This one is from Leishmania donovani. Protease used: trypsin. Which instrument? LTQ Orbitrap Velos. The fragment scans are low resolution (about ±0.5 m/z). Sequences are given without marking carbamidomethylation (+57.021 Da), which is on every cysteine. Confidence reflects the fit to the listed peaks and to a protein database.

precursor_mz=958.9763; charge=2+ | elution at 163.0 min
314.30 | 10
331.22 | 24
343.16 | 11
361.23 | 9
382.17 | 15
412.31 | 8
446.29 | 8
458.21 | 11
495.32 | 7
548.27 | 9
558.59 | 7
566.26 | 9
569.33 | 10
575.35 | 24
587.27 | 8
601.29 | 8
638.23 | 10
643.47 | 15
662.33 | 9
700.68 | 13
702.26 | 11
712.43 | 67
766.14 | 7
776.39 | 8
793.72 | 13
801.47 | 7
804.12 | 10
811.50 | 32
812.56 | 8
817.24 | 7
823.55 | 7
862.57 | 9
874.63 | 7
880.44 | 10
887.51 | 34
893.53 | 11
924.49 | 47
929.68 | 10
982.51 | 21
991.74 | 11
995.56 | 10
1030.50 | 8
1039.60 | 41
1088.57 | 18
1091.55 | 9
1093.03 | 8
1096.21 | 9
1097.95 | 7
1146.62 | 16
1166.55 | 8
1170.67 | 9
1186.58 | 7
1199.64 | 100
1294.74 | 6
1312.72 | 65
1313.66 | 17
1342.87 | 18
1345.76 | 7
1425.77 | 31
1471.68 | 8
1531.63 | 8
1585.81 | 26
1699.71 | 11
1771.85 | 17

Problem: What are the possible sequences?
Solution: MTVCLLCDLVHEDIAK
Est. probability: 99%

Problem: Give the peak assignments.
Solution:
314.30  y3-17 or b3-18
331.22  y3
446.29  y4
575.35  y5
587.27  b5-18
712.43  y6
811.50  y7
812.56  y7+i
893.53  y15^2
924.49  y8
1039.60  y9
1088.57  b9-18
1199.64  y10
1294.74  y11-18
1312.72  y11
1313.66  y11+i
1425.77  y12
1471.68  b12
1585.81  y13
1699.71  b14

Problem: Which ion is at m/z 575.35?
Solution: mz=575.35; ion=y5; description=the last 5 residues (EDIAK), charge 1+